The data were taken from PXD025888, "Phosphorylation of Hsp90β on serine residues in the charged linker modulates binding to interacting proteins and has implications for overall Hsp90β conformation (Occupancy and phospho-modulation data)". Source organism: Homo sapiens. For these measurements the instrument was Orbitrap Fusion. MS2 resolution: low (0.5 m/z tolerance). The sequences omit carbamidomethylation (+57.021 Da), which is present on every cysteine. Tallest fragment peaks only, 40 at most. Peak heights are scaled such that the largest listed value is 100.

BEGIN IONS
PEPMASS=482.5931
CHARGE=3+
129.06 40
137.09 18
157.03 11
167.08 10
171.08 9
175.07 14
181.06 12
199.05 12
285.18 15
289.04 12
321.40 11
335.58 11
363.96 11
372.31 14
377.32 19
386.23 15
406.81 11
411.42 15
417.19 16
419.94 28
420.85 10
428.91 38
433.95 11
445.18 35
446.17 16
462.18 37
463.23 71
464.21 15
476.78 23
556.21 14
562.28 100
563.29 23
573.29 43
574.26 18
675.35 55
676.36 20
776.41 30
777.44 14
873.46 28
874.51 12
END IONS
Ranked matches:
* RQCKPTIVSNSR (confidence 99%)
Formula: C58H104N22O19S; Calculated mass: 1444.7569 Da; Matched intensity: 71%; Cleavages seen: 8 of 11; From protein: RNA polymerase-associated protein RTF1 homolog (RTF1, Q92541); Order not shown by the fragments: R1-Q2, S9-S11
Ions assigned: a1 (129.06), y1-H2O (157.03), y1 (175.07), b2 (285.18), b5^2+ (335.58), b6-H2O^2+ (377.32), b6^2+ (386.23), a3 (417.19), b7-H2O^2+ (433.95), b3 (445.18), y4 (463.23), y4 isotope (464.21), precursor-H2O^3+ (476.78), b4-NH3 (556.21), y5 (562.28), y5 isotope (563.29), b4 (573.29), b4 isotope (574.26), y6 (675.35), y6 isotope (676.36), y7 (776.41), y7 isotope (777.44), y8 (873.46), y8 isotope (874.51)